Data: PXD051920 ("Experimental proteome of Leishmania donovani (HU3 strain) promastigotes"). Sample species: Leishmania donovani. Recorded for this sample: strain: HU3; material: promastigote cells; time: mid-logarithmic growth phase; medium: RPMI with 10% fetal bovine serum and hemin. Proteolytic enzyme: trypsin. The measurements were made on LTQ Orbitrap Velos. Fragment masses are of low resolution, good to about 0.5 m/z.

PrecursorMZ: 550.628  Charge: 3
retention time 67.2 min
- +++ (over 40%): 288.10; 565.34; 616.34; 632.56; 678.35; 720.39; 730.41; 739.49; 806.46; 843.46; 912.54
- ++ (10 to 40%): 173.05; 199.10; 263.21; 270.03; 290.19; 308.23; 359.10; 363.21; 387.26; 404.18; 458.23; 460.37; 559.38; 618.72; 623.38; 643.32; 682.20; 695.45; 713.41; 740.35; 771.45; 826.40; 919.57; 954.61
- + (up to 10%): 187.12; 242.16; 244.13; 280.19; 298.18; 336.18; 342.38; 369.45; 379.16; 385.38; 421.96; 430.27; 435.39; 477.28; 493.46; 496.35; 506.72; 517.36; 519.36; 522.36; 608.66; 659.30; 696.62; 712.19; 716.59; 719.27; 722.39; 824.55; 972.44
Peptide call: ATDVANSSLAPTHPIR
Confidence in the match: 99%
Matched intensity: 28%; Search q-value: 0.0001; Measured neutral mass: 1648.862 Da; Order not fixed by the main ion series: A1-T2, D3-V4, N6-S7, S8-A10, P14-R16
Matched peaks: 385.38 y(3) | 522.36 y(4) | 623.38 y(5) | 720.39 y(6) | 496.35 y(9)²⁺ | 632.56 y(12)²⁺ | 739.49 y(14)²⁺ | 493.46 y(14)³⁺ | 173.05 b(2) | 387.26 b(4) | 458.23 b(5) | 659.30 b(7) | 288.10 b(3) or y(2) | 682.20 y(13)²⁺ or b(14)²⁺